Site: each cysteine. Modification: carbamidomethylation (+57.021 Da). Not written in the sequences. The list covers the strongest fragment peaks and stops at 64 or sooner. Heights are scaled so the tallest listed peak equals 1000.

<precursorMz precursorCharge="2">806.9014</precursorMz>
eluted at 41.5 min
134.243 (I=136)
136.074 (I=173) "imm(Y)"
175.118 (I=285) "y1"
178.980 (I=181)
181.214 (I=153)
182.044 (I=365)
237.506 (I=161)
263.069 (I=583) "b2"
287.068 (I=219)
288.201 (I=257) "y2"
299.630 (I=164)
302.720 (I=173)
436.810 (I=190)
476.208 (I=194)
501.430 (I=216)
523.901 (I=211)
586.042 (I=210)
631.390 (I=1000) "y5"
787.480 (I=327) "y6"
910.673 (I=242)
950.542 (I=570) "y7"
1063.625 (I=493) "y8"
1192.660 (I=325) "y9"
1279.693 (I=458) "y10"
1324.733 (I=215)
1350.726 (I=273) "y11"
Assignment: DM[+15.9949]ASELYK[+27.9949]PFVIR (90%)
Modifications: oxidation on M2 and formylation on K8; Molecular formula: C73H113N17O22S; Calculated monoisotopic mass: 1611.7967 Da; Precursor error: -5.2 ppm; Backbone bonds with an ion: 9 of 12; Taxon: Flavobacterium johnsoniae; Precursor neutral mass: 1611.788 Da

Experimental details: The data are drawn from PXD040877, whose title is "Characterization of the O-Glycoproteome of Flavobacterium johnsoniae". The sample derives from Flavobacterium johnsoniae UW101. Conditions of this sample: strain: UW101; material: soluble fraction; extract: SDS-PAGE gel bands, trypsin digest. Proteins were digested with trypsin. The peptides were measured on Orbitrap Fusion Lumos.